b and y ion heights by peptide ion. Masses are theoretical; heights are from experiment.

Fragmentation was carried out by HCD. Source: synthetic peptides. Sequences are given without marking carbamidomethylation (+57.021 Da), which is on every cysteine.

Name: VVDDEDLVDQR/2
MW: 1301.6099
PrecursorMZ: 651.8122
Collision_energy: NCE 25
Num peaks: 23
175.119 3 y1
199.144 42 b2
303.178 23 y2
314.171 9 b3
418.204 23 y3
429.198 5 b4
437.717 1 y7 2+
495.230 1 y8 2+
517.273 17 y4
552.744 2 y9 2+
558.241 4 b5
602.278 6 y10 2+
630.357 12 y5
673.268 5 b6
745.384 20 y6
786.352 7 b7
874.427 10 y7
885.420 2 b8
989.453 17 y8
1000.447 1 b9
1104.480 100 y9
1128.505 1 b10
1203.549 7 y10

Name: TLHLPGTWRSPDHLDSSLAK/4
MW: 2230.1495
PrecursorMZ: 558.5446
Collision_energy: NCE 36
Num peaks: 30
147.113 64 y1
215.139 19 b2
218.150 37 y2
253.153 3 y5 2+
331.234 10 y3
352.198 100 b3
418.266 6 y4
435.738 10 y8 2+
465.282 21 b4
500.257 4 b13 3+
505.298 25 y5
538.274 6 y14 3+
557.281 8 y15 3+
576.294 7 b15 3+
585.293 3 y11 2+
589.632 47 y16 3+
605.304 4 b16 3+
620.325 52 y6
627.327 4 y17 3+
634.315 3 b17 3+
681.352 14 b12 2+
733.409 24 y7
749.881 7 b13 2+
756.384 4 y13 2+
806.423 3 b14 2+
806.908 4 y14 2+
835.418 23 y15 2+
870.468 11 y8
883.945 38 y16 2+
907.453 3 b16 2+

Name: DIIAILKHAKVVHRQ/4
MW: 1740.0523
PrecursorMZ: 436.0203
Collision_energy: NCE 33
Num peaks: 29
147.076 4 y1
220.622 6 y3 2+
229.118 40 b2
256.161 1 y6 3+
270.156 7 y4 2+
303.178 11 y2
319.690 6 y5 2+
325.526 4 y8 3+
342.202 4 b3
368.225 3 y9 3+
383.738 6 y6 2+
405.919 14 y10 3+
413.239 2 b4
419.256 12 y7 2+
440.236 36 y3
443.614 31 y11 3+
467.293 68 y12 3+
487.786 87 y8 2+
504.988 27 y13 3+
539.305 49 y4
551.833 55 y9 2+
608.375 100 y10 2+
638.373 41 y5
664.917 77 y11 2+
700.436 89 y12 2+
766.468 24 y6
837.505 32 y7
974.564 21 y8
1102.659 2 y9

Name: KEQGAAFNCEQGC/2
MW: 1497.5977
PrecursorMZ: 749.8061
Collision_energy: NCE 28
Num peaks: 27
179.048 73 y1
236.070 100 y2
258.145 6 b2
364.129 26 y3
366.687 1 b7 2+
386.203 12 b3
423.709 4 b8 2+
443.225 4 b4
493.171 6 y4
503.724 6 b9 2+
514.262 26 b5
585.299 32 b6
632.275 2 b11 2+
653.202 11 y5
660.786 8 b12 2+
732.367 29 b7
767.245 8 y6
846.410 21 b8
914.313 6 y7
985.350 4 y8
1006.441 12 b9
1056.387 1 y9
1113.409 2 y10
1135.484 27 b10
1241.467 1 y11
1263.542 26 b11
1320.564 8 b12

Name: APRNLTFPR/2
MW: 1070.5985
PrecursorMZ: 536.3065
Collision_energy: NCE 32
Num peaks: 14
169.097 4 b2
175.119 100 y1
272.172 21 y2
325.198 7 b3
419.240 8 y3
439.241 4 b4
452.262 5 y7 2+
500.788 9 y8 2+
520.288 13 y4
552.325 4 b5
633.372 12 y5
653.373 13 b6
747.415 16 y6
800.441 30 b7